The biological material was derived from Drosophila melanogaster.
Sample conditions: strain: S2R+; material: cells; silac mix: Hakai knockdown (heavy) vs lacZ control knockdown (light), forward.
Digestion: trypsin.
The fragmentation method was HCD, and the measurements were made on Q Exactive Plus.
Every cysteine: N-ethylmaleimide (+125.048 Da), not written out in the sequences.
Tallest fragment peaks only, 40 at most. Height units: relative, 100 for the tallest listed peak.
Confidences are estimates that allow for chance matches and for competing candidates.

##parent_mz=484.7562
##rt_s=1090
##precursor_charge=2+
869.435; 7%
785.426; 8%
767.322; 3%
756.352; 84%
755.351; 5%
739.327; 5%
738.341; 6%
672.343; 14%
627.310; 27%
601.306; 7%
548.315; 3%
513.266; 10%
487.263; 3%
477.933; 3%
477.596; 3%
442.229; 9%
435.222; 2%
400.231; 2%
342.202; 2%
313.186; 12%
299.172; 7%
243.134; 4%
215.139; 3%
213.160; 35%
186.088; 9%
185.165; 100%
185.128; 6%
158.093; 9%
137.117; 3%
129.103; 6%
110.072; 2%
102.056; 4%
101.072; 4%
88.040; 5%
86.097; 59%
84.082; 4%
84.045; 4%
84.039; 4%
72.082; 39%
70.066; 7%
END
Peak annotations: 185.128 -> y1; 313.186 -> y3; 442.229 -> y4; 513.266 -> y5; 627.310 -> y6; 756.352 -> y7; 869.435 -> y8; 435.222 -> y8(2+); 213.160 -> b2; 342.202 -> b3; 738.341 -> y7-H2O; 739.327 -> y7-NH3; 185.165 -> a2; 158.093 -> NA-CO internal; 186.088 -> NA internal; 215.139 -> IE-CO internal; 243.134 -> IE internal; 72.082 -> immonium V; 84.045 -> immonium E-H2O; 86.097 -> immonium L/I; 102.056 -> immonium E
Sequence: VIENAEGAR[Label:13C(6)15N(4)] (confidence 99%)
Formula: C33[13C]6H67N9[15N]4O15
Monoisotopic mass: 967.4962 Da
Error: +1.7 ppm
Backbone bonds with an ion: 7 of 8
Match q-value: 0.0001
Precursor neutral mass: 967.498 Da
Residues the ladder does not order: G7-A8